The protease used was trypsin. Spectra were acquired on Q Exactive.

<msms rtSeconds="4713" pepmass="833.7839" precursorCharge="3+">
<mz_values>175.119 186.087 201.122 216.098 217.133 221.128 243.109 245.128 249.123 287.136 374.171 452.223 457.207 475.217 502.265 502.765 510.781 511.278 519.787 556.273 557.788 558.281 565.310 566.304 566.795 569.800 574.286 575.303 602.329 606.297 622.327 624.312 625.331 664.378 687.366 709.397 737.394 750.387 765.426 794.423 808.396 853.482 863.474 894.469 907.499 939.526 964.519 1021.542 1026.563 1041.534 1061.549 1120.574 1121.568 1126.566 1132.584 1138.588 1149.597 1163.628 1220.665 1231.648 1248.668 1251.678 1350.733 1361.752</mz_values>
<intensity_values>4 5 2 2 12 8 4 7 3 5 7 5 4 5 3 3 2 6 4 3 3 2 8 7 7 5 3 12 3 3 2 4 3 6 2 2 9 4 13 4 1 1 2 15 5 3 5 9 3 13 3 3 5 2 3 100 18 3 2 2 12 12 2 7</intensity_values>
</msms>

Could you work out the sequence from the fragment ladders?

Precursor record: m/z 833.7839 | charge 3+ | neutral mass 2498.330 Da.

We read the y series from the C-terminus, starting from water plus a proton (19.018):
y1 175.119: +156.101 = R
y3 452.223: +277.104 = a gap, perhaps N + Y
y4 565.310: +113.087 = L/I
y5 664.378: +99.068 = V
y6 765.426: +101.048 = T
y7 894.469: +129.043 = E
y8 1041.534: +147.065 = F
y9 1138.588: +97.054 = P
y10 1251.678: +113.090 = L/I
y11 1350.733: +99.055 = V
What remains between the final y ion and the whole peptide (MH+)? 1148.60 = a stretch of undetermined residues

b series, N-terminal residue first, counted from a proton (1.007):
b2 186.087: +185.080 = a gap, perhaps A + N, or G + Q
b3 287.136: +101.049 = T
b(n) 624.312: +337.176 = a stretch of undetermined residues
b(n) 737.394: +113.082 = L/I
b(n) 794.423: +57.029 = G
b(n) 907.499: +113.076 = L/I
b(n) 1021.542: +114.043 = N
b(n) 1149.597: +128.055 = Q
b(n) 1248.668: +99.071 = V
b(n) 1361.752: +113.084 = L/I

Combined: [gap 185.080]T[gap 337.176]LGLNQVLPFETVL[gap 277.104]R. These steps give only the mass of each gap. Any L could be I.

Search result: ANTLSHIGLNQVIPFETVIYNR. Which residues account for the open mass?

185.080: AN, 185.080 by calculation
337.176: LSH, 337.175 by calculation
277.104: YN, 277.106 by calculation
Calculated mass 2498.328 Da; observed 2498.330 Da.

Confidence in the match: 0.99
Annotated peaks: 175.119 y1, 186.087 b2, 201.122 int. LS, 216.098 int. NT, 217.133 int. PF-CO, 243.109 int. NQ, 245.128 int. PF, 287.136 b3, 374.171 int. PFE, 452.223 y3, 475.217 int. PFET, 502.265 b10-H2O^2, 502.765 b10-NH3^2, 511.278 b10^2, 565.310 y4, 566.304 b11-H2O^2, 566.795 b11-NH3^2, 569.800 y9^2, 574.286 int. PFETV, 575.303 b11^2, 606.297 b6-H2O, 624.312 b6, 664.378 y5, 709.397 a7, 737.394 b7, 765.426 y6, 794.423 b8, 894.469 y7, 907.499 b9, 1021.542 b10, 1041.534 y8, 1120.574 y9-H2O, 1121.568 y9-NH3, 1132.584 b11-NH3, 1138.588 y9, 1149.597 b11, 1231.648 b12-NH3, 1248.668 b12, 1251.678 y10, 1350.733 y11, 1361.752 b13